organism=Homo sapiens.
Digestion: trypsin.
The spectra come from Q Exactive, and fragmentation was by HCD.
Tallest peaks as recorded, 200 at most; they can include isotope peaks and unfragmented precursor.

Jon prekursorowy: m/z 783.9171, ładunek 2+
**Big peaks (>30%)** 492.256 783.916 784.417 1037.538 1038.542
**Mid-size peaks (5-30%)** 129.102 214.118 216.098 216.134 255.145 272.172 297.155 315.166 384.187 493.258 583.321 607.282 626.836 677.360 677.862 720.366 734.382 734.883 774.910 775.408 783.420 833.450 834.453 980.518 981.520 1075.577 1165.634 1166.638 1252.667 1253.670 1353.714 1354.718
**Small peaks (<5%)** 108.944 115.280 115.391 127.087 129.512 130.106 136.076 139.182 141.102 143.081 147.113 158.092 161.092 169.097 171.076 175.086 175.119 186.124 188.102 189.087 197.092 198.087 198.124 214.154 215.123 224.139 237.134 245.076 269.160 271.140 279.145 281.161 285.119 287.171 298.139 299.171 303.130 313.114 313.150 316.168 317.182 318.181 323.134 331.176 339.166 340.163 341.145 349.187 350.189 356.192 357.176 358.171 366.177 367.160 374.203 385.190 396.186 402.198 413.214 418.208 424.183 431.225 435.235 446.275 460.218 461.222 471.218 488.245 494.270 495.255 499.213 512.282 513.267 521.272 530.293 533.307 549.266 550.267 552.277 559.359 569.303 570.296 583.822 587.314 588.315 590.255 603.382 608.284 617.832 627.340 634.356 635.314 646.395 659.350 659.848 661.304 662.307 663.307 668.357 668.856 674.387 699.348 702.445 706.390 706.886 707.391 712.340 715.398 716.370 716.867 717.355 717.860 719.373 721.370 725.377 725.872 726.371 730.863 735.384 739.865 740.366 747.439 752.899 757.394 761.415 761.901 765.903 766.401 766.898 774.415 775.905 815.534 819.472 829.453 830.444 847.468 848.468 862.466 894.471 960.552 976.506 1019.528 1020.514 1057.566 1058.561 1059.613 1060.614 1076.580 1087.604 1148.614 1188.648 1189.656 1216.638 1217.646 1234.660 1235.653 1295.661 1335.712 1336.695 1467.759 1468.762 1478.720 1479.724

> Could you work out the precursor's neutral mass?
Taking the proton mass 1.00728 off the m/z and then multiplying by 2 gives 1565.820 Da.

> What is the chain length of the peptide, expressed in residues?
Residue count: 14.

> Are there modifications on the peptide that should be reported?
None to report.

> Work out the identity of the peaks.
[(136.08, "imm Y"), (158.09, "y1-NH3+"), (161.09, "internal TS-CO"), (171.08, "internal TS-H2O"), (175.12, "y1+"), (186.12, "a2+"), (188.10, "internal NT-CO"), (189.09, "internal TS"), (197.09, "b2-NH3+"), (198.09, "internal NT-H2O"), (198.12, "internal SK-H2O"), (214.12, "b2+"), (215.12, "b2+ 13C"), (216.10, "internal NT"), (216.13, "internal SK"), (255.15, "y2-NH3+"), (272.17, "y2+"), (285.12, "internal NTS-H2O"), (287.17, "a3+"), (297.16, "b3-H2O+"), (298.14, "b3-NH3+"), (299.17, "internal TSK-H2O"), (303.13, "internal NTS"), (315.17, "b3+"), (316.17, "b3+ 13C"), (317.18, "internal TSK"), (318.18, "internal GFL"), (374.20, "a4+"), (384.19, "b4-H2O+"), (385.19, "b4-H2O+ 13C"), (402.20, "b4+"), (418.21, "y3-NH3+"), (431.23, "internal NTSK"), (435.24, "y3+"), (446.28, "internal KGFL"), (492.26, "y4+"), (493.26, "y4+ 13C"), (512.28, "b5-H2O+"), (513.27, "b5-NH3+"), (530.29, "b5+"), (569.30, "b6-H2O+"), (583.32, "y10++"), (583.82, "y10++ 13C"), (587.31, "b6+"), (588.32, "b6+ 13C"), (590.26, "y5-NH3+"), (607.28, "y5+"), (608.28, "y5+ 13C"), (617.83, "y11-H2O++"), (626.84, "y11++"), (627.34, "y11++ 13C"), (668.36, "y12-H2O++"), (668.86, "y12-H2O++ 13C"), (677.36, "y12++"), (677.86, "y12++ 13C"), (706.39, "a7+"), (707.39, "a7+ 13C"), (716.37, "b7-H2O+"), (717.36, "b7-NH3+"), (720.37, "y6+"), (721.37, "y6+ 13C"), (725.38, "y13-H2O++"), (725.87, "y13-H2O++ 13C"), (726.37, "y13-H2O++ 13C2"), (734.38, "b7+"), (735.38, "b7+ 13C"), (774.91, "parent-H2O++"), (775.41, "parent-H2O++ 13C"), (775.91, "parent-H2O++ 13C2"), (783.92, "parent++"), (784.42, "parent++ 13C"), (819.47, "a8+"), (829.45, "b8-H2O+"), (830.44, "b8-NH3+"), (833.45, "y7+"), (834.45, "y7+ 13C"), (847.47, "b8+"), (848.47, "b8+ 13C"), (960.55, "b9+"), (980.52, "y8+"), (981.52, "y8+ 13C"), (1019.53, "y9-H2O+"), (1020.51, "y9-NH3+"), (1037.54, "y9+"), (1038.54, "y9+ 13C"), (1057.57, "b10-H2O+"), (1058.56, "b10-H2O+ 13C"), (1075.58, "b10+"), (1076.58, "b10+ 13C"), (1148.61, "y10-NH3+"), (1165.63, "y10+"), (1166.64, "y10+ 13C"), (1234.66, "y11-H2O+"), (1235.65, "y11-H2O+ 13C"), (1252.67, "y11+"), (1253.67, "y11+ 13C"), (1295.66, "b12+"), (1335.71, "y12-H2O+"), (1336.70, "y12-NH3+"), (1353.71, "y12+"), (1354.72, "y12+ 13C"), (1467.76, "y13+"), (1468.76, "y13+ 13C")]

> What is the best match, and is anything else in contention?
VNTSKGFLIDGYPR - very strong, 99%

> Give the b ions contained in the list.
b2, b3, b4, b5, b6, b7, b8, b9, b10 and b12.

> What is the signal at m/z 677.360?
The identity of the m/z 677.360 peak is y12++: the last 12 residues (TSKGFLIDGYPR), charge 2+.